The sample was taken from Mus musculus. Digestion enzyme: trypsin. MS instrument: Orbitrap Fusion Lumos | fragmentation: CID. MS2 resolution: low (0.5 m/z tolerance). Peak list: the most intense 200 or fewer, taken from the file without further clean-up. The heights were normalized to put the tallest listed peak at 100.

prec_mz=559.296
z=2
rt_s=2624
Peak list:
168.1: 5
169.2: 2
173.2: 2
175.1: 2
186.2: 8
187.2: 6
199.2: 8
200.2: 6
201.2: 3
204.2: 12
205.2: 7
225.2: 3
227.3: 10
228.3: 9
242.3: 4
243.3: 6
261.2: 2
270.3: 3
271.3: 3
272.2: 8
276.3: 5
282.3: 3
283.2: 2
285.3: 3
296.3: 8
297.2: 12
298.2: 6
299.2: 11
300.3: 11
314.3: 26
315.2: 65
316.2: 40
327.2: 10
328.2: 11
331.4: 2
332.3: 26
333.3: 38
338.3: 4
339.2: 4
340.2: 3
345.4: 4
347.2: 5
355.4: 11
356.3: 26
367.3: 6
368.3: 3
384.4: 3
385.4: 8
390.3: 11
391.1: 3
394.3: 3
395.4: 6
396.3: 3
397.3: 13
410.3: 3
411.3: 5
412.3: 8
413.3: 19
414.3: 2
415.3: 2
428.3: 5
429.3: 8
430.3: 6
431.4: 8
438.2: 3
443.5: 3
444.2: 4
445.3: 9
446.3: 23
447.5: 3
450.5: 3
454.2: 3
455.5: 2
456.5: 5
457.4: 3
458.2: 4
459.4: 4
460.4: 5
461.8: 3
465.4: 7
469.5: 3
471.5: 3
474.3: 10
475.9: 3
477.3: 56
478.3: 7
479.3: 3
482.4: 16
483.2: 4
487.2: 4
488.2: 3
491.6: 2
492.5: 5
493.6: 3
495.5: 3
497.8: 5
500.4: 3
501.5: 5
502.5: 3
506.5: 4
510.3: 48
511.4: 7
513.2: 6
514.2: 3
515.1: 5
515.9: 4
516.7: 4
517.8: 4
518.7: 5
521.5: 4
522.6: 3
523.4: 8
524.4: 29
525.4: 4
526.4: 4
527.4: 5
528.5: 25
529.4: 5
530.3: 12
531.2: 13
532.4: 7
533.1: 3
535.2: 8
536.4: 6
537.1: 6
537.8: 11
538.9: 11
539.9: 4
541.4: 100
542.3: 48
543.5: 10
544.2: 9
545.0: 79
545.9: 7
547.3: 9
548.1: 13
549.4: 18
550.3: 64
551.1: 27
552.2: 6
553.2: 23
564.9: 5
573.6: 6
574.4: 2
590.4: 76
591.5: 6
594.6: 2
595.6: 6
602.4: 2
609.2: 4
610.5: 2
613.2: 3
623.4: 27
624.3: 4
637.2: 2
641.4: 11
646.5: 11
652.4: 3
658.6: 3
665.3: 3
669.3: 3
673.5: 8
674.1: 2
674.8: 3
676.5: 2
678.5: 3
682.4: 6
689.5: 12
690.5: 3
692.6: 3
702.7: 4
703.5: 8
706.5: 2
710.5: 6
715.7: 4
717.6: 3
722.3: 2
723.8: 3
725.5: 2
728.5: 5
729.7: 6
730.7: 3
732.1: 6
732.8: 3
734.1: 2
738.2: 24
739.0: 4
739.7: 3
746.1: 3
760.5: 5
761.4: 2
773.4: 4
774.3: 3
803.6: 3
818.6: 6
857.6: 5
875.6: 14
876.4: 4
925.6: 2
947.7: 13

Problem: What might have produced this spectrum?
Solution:
- ELDGLLSNTR [99%]

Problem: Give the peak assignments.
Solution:
175.1 y(1)
243.3 b(2)
276.3 y(2)
390.3 y(3)
391.1 y(3) iso1
397.3 b(4)-H2O
477.3 y(4)
478.3 y(4) iso1
510.3 b(5)-H2O
511.4 b(5)-H2O iso1
528.5 b(5)
529.4 b(5) iso1
550.3 prec-H2O 2+
590.4 y(5)
591.5 y(5) iso1
623.4 b(6)-H2O
624.3 b(6)-H2O iso1
641.4 b(6)
703.5 y(6)
728.5 b(7)
875.6 y(8)
876.4 y(8) iso1

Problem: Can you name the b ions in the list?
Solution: b2, b5, b6 and b7.

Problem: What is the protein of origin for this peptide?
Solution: MKIAA1400 protein (Pcdh10, Q80TE2), residues 1075 to 1084.

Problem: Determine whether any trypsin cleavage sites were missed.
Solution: No missed sites.

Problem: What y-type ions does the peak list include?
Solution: y1, y2, y3, y4, y5, y6 and y8.